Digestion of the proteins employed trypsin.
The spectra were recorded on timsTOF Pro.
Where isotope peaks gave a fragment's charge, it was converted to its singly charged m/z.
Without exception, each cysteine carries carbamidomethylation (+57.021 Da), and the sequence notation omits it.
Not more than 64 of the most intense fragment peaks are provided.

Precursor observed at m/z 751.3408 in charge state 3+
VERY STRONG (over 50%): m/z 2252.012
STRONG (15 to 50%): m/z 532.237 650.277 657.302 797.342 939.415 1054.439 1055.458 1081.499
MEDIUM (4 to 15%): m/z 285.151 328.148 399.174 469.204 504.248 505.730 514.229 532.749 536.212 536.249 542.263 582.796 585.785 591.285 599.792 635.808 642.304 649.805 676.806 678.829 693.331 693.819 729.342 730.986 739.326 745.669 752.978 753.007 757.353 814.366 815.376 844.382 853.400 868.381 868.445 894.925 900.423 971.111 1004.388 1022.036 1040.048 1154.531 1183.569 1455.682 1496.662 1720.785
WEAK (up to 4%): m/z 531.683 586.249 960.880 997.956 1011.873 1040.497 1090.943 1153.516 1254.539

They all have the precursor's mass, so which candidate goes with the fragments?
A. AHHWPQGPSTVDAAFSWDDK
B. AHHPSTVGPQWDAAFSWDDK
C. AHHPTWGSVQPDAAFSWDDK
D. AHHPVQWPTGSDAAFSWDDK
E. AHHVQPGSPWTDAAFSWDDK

Answer: A (AHHWPQGPSTVDAAFSWDDK). Count of matched b and y ions: 15 for A, 9 for B, 9 for C, 9 for D and 9 for E.

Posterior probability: 99%
Ion assignments:
- 328.148: b3-H2O
- 399.174: y6^2
- 514.229: b4-H2O
- 532.237: b4
- 536.212: int FSWD
- 591.285: b11-NH3^2
- 599.792: b11^2
- 650.277: y5
- 657.302: b12^2
- 739.326: y14-H2O^2
- 745.669: precursor-NH3^3
- 757.353: b6
- 797.342: y6
- 814.366: b7
- 868.381: y7
- 939.415: y8
- 1054.439: y9
- 1081.499: b10-H2O
- 1153.516: y10
- 1254.539: y11
- 1455.682: b14
- 1720.785: y16
- 2252.012: precursor